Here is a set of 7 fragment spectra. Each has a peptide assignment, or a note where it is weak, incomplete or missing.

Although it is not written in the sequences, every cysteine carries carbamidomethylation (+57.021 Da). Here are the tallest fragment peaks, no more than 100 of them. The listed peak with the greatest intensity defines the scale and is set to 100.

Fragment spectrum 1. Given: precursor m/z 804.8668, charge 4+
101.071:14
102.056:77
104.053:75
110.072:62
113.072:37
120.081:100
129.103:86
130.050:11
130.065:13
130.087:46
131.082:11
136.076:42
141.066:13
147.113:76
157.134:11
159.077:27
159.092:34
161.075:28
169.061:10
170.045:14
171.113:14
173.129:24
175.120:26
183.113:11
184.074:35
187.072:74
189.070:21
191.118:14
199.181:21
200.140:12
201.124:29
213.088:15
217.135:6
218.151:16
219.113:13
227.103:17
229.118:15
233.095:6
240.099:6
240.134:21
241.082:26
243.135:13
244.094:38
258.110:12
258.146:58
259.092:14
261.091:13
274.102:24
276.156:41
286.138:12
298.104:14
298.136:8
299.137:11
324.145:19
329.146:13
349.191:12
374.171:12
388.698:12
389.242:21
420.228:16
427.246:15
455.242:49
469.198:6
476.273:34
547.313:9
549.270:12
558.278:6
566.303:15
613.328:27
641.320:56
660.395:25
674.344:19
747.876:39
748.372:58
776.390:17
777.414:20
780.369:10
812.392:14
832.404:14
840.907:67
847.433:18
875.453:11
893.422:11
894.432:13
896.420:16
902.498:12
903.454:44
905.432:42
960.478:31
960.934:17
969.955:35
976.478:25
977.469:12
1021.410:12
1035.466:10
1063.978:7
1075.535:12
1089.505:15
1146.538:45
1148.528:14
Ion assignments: 147.113 = y1; 276.156 = y2; 389.242 = y3; 476.273 = y4; 547.313 = y5; 660.395 = y6; 566.303 = y10++; 674.344 = y12++; 747.876 = y13++; 812.392 = y14++; 840.907 = y15++; 905.432 = y16++; 969.955 = y17++; 1035.466 = y18++; 1063.978 = y19++; 219.113 = b2; 455.242 = b4; 641.320 = b5; 903.454 = b7; 960.478 = b8; 1089.505 = b9; 1146.538 = b10; 129.103 = y1-H2O; 130.087 = y1-NH3; 258.146 = y2-H2O; 832.404 = y15-NH3++; 896.420 = y16-H2O++; 960.934 = y17-H2O++; 191.118 = a2; 427.246 = a4; 613.328 = a5; 875.453 = a7; 131.082 = AS-CO internal; 141.066 = AS-H2O internal; 159.077 = AS internal; 161.075 = GM-CO internal; 169.061 = GE-H2O internal; 173.129 = SL-CO internal; 183.113 = SL-H2O internal; 187.072 = GE internal; 189.070 = GM internal; 201.124 = SL internal; 229.118 = DL internal; 233.095 = ME-CO internal; 241.082 = EE-H2O internal; 243.135 = LE internal; 244.094 = GEG internal; 259.092 = EE internal; 261.091 = ME internal; 286.138 = VGE internal; 324.145 = HW internal; 102.056 = E immonium; 104.053 = M immonium; 110.072 = H immonium; 120.081 = F immonium; 136.076 = Y immonium; 159.092 = W immonium; 748.372 = y13++ 13C
Best hit: AFVHWYVGEGMEEGEFSEAREDLASLEK picked at isotope +1 [99%]
PTMs: none | Share of listed intensity explained: 75% | Bond coverage: 20 of 27 | Species: Neurospora crassa | Measured neutral mass: 3215.438 Da (M+1 peak)

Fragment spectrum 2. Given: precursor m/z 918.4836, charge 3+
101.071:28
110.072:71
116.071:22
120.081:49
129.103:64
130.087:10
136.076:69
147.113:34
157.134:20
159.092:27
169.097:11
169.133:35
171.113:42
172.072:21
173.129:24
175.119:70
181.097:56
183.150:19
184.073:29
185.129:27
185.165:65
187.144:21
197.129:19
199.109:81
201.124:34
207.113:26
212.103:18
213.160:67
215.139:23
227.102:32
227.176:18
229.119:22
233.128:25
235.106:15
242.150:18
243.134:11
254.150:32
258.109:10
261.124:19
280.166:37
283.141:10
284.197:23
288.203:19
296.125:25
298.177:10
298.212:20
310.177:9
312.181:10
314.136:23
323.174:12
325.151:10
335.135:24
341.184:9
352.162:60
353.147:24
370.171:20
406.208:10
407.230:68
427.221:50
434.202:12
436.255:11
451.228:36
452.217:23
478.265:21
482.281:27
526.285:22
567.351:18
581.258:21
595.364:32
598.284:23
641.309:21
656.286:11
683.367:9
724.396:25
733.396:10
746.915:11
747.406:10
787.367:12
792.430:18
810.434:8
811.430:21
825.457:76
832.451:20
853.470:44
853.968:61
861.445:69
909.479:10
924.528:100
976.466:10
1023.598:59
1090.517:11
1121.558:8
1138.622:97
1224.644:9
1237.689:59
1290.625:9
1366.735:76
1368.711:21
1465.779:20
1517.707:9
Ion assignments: 147.113 = y1; 310.177 = y2; 407.230 = y3; 478.265 = y4; 861.445 = y8; 976.466 = y9; 1090.517 = y10; 1290.625 = y12; 213.160 = b2; 284.197 = b3; 810.434 = b9; 129.103 = y1-H2O; 130.087 = y1-NH3; 792.430 = b9-H2O; 185.165 = a2; 101.071 = Q immonium; 136.076 = Y immonium; 811.430 = b9 13C
Best hit: VIAADPVGSILAQPESLNDPNATAPYK picked at isotope +2 [90%]
PTMs: none | Share of listed intensity explained: 21% | Bond coverage: 11 of 26 | Species: Neurospora crassa | Measured neutral mass: 2752.429 Da (M+2 peak)

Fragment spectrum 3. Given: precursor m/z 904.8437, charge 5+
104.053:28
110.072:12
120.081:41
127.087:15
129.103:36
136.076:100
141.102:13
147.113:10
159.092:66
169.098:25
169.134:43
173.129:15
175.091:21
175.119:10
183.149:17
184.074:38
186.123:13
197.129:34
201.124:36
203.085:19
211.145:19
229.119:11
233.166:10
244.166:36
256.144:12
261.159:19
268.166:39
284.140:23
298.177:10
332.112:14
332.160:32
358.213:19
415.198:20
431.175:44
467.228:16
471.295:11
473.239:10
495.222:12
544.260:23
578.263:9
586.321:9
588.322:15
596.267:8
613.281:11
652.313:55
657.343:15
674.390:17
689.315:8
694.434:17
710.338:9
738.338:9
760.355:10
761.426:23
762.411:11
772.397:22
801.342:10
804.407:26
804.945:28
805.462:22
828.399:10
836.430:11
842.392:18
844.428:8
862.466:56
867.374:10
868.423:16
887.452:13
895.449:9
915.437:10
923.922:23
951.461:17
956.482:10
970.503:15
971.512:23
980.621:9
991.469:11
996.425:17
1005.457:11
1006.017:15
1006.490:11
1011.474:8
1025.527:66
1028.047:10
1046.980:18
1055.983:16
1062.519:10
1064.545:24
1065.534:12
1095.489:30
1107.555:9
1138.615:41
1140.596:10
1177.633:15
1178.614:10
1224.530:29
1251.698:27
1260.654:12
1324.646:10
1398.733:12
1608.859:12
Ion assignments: 147.113 = y1; 244.166 = y2; 674.390 = y7; 761.426 = y8; 862.466 = y9; 1025.527 = y10; 1138.615 = y11; 1251.698 = y12; 804.945 = y15++; 970.503 = y18++; 1006.017 = y19++; 229.119 = b2; 415.198 = b3; 738.338 = b5; 867.374 = b6; 996.425 = b7; 1095.489 = b8; 1224.530 = b9; 842.392 = b13++; 923.922 = b14++; 1005.457 = b15++; 1055.983 = b16++; 129.103 = y1-H2O; 1046.980 = b16-H2O++; 201.124 = a2; 710.338 = a5; 141.102 = PA-CO internal; 169.098 = PA internal; 169.134 = PV-CO internal; 175.091 = AM-CO internal; 183.149 = PL-CO internal; 186.123 = GK internal; 197.129 = PV internal; 203.085 = AM internal; 211.145 = PL internal; 233.166 = LF-CO internal; 261.159 = LF internal; 268.166 = PVA internal; 298.177 = TPV internal; 332.112 = SED internal; 332.160 = YPA internal; 358.213 = PLF internal; 471.295 = PLFL internal; 473.239 = DPLF internal; 495.222 = HEEV internal; 104.053 = M immonium; 110.072 = H immonium; 120.081 = F immonium; 136.076 = Y immonium; 159.092 = W immonium
Best hit: DLWWHEEVEKYPAYYTPVAMASEDPLFLLYTSGSTGKPK picked at isotope +1 [99%]
PTMs: none | Share of listed intensity explained: 62% | Bond coverage: 22 of 38 | Species: Neurospora crassa | Measured neutral mass: 4519.182 Da (M+1 peak)

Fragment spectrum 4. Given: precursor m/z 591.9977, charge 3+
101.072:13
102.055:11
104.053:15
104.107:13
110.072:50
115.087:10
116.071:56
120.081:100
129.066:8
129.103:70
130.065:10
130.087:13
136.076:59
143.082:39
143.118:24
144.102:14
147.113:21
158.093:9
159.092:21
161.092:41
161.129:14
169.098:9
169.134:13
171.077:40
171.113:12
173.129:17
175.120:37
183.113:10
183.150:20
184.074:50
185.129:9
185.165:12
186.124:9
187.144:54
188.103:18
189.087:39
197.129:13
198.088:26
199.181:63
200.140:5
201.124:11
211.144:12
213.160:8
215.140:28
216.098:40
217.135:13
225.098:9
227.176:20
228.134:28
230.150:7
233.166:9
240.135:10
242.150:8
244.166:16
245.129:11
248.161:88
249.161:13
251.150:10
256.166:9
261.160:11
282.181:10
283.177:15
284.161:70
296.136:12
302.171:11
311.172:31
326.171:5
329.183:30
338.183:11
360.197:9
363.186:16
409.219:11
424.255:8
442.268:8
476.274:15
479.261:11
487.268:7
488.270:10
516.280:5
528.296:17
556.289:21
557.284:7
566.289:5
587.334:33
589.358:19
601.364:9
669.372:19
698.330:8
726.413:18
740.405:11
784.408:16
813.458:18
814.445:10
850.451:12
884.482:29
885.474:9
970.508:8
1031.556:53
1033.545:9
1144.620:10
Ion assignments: no assignments
Best hit: none found
Measured neutral mass: 1772.971 Da

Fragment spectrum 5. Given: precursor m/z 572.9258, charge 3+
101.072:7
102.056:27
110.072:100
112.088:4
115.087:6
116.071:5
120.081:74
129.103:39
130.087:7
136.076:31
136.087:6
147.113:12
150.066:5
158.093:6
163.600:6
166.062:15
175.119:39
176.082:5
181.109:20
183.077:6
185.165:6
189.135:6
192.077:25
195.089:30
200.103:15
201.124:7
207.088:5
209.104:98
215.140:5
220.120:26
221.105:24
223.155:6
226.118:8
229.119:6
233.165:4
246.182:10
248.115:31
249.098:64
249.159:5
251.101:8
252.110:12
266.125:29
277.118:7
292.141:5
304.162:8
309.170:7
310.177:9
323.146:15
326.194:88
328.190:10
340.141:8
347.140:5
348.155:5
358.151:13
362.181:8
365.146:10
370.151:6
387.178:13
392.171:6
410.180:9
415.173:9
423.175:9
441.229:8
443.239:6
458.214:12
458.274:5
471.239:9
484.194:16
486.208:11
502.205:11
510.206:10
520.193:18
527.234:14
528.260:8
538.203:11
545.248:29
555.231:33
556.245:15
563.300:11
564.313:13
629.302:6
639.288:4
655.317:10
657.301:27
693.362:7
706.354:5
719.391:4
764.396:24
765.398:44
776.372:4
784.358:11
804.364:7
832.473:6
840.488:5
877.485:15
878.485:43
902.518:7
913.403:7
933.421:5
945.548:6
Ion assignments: 189.135 = y1; 326.194 = y2; 163.600 = y2++; 441.229 = y3; 556.245 = y4; 655.317 = y5; 784.358 = y6; 913.403 = y7; 195.089 = b2; 358.151 = b3; 471.239 = b4; 528.260 = b5; 657.301 = b6; 804.364 = b7; 933.421 = b8; 309.170 = y2-NH3; 340.141 = b3-H2O; 639.288 = b6-H2O; 443.239 = a4; 629.302 = a6; 776.372 = a7; 102.056 = E immonium; 110.072 = H immonium; 120.081 = F immonium; 136.076 = Y immonium
Best hit: HGYIGEFEEVDDHR(me) [65%]
Measured neutral mass: 1715.756 Da

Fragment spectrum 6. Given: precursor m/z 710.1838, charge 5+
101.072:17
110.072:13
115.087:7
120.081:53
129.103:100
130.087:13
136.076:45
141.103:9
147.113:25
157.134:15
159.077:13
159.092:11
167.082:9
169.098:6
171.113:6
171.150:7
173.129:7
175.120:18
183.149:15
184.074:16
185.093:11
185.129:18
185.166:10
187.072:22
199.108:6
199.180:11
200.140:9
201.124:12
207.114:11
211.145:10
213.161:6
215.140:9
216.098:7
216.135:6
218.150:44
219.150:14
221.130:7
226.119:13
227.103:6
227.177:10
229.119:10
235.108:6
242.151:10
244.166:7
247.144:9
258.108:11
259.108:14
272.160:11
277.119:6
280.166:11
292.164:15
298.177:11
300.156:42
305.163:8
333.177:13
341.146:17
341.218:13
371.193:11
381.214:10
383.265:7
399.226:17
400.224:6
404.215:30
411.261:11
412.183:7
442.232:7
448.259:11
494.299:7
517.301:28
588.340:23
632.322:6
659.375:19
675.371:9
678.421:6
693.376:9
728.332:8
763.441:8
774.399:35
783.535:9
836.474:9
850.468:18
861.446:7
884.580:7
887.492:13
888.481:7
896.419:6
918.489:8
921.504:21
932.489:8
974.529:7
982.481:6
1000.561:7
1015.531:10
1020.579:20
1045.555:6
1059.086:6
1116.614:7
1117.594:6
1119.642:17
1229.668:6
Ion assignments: 147.113 = y1; 218.150 = y2; 333.177 = y3; 404.215 = y4; 517.301 = y5; 588.340 = y6; 659.375 = y7; 774.399 = y8; 887.492 = y9; 1000.561 = y10; 292.164 = b2; 129.103 = y1-H2O; 130.087 = y1-NH3; 200.140 = y2-H2O; 201.124 = y2-NH3; 242.151 = GAL internal; 258.108 = DAA internal; 280.166 = PSL-H2O internal; 298.177 = PSL internal; 300.156 = LDA internal; 341.146 = PQD internal; 371.193 = LDAA internal; 411.261 = PSLI internal; 412.183 = PQDA internal; 101.072 = Q immonium; 136.076 = Y immonium
Best hit: YKPQDATTNPSLILAASKKPEYGALLDAAIADAK picked at isotope +2 [65%]; YKPQDATTN(deam)PSLILAASKKPEYGALLDAAIADAK picked at isotope +1 [20%]
Species: Neurospora crassa | Measured neutral mass: 3545.883 Da (M+2 peak)

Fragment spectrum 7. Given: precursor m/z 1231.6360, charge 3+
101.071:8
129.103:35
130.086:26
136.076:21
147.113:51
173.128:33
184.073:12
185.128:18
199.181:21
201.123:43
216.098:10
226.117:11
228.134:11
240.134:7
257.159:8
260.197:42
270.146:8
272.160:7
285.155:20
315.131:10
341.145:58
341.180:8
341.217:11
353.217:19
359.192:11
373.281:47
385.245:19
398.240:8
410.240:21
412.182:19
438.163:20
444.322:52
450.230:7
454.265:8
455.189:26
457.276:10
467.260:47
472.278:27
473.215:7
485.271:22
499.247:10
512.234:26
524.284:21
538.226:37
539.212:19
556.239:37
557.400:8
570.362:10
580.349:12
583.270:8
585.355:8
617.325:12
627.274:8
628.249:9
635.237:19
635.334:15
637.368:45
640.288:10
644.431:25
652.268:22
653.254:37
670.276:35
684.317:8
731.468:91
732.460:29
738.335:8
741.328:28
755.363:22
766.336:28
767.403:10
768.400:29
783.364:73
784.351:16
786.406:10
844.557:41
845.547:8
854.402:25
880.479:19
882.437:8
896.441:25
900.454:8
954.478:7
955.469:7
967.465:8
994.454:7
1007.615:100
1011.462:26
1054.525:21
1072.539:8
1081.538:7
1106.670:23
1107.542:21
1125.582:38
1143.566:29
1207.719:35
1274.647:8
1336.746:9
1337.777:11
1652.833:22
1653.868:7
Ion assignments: 147.113 = y1; 260.197 = y2; 373.281 = y3; 444.322 = y4; 557.400 = y5; 644.431 = y6; 731.468 = y7; 844.557 = y8; 1007.615 = y9; 1106.670 = y10; 1207.719 = y11; 1336.746 = y12; 1274.647 = y24++; 201.123 = b2; 485.271 = b6; 786.406 = b9; 900.454 = b11; 1072.539 = b13; 1143.566 = b14; 129.103 = y1-H2O; 130.086 = y1-NH3; 353.217 = b4-H2O; 410.240 = b5-H2O; 467.260 = b6-H2O; 580.349 = b7-H2O; 637.368 = b8-H2O; 768.400 = b9-H2O; 882.437 = b11-H2O; 1054.525 = b13-H2O; 1125.582 = b14-H2O; 173.128 = a2; 457.276 = a6; 185.128 = LA internal; 216.098 = NT internal; 226.117 = APG internal; 228.134 = NL internal; 270.146 = TAP internal; 272.160 = SLA internal; 285.155 = LGGG internal; 341.145 = PGAD internal; 341.180 = ATAP internal; 341.217 = NLI internal; 359.192 = SSLA internal; 385.245 = SLAL internal; 455.189 = PGADN internal; 136.076 = Y immonium
Best hit: SLLGGGLGMGGATAPGADNTNLIDNSETVYISSLALLK picked at isotope +2 [70%]; SLLGGGLGMGGATAPGADNTNLIDN(deam)SETVYISSLALLK picked at isotope +1 [10%]; SLLGGGLGMGGATAPGADNTN(deam)LIDNSETVYISSLALLK picked at isotope +1 [5%]
Species: Neurospora crassa | Measured neutral mass: 3691.886 Da (M+2 peak)

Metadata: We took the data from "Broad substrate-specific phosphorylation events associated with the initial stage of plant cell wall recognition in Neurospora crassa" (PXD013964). Sampled organism(s): Neurospora crassa. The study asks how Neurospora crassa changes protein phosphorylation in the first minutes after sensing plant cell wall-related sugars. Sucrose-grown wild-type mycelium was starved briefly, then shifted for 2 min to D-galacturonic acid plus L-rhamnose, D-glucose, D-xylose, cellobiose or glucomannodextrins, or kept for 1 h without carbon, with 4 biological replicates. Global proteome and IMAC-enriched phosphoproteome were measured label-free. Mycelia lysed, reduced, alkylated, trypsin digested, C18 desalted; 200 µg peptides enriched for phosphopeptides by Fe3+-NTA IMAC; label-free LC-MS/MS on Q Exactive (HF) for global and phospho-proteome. The sample: strain: FGSC 2489; genotype: wild type; medium: Vogel's salts, pre-grown on 2% sucrose; treatment: D-galacturonic acid + L-rhamnose; dose: 1 mM each; time: 2 minute. Digested with trypsin.